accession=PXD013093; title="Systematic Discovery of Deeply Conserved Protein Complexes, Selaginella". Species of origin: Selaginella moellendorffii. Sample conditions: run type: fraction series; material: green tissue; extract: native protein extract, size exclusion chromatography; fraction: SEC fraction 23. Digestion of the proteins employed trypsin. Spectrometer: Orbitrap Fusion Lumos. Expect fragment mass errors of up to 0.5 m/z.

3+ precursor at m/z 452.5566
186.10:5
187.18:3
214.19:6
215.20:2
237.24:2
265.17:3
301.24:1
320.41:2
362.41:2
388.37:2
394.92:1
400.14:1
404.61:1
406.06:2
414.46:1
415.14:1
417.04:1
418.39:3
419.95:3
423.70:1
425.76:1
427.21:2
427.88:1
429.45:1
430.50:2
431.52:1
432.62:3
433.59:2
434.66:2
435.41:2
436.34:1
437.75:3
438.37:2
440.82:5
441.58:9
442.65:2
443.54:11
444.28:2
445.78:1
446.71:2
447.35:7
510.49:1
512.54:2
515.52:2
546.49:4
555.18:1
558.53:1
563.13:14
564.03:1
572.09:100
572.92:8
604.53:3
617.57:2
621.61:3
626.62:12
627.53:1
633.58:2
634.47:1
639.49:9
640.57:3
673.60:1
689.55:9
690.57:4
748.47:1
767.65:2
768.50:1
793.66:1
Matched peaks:
y5	546.49
y8 2+ +SDS	418.39
y10 2+ +HG	515.52
y11 2+ +I	572.09
y12 2+ +V	621.61
b2 +NV	214.19
b7 2+	362.41
b8 2+ +S	406.06
y11-H2O 2+	563.13
What it could be:
1. NVIHGSDSVDNAK, 99%
Formula: C55H90N18O22 | Monoisotopic mass: 1354.6477 Da | Intensity explained: 46% | Bond coverage: 6 of 12 | Neutral mass: 1354.648 Da | Order taken from the database: H4-G5, S6-D7, V9-K13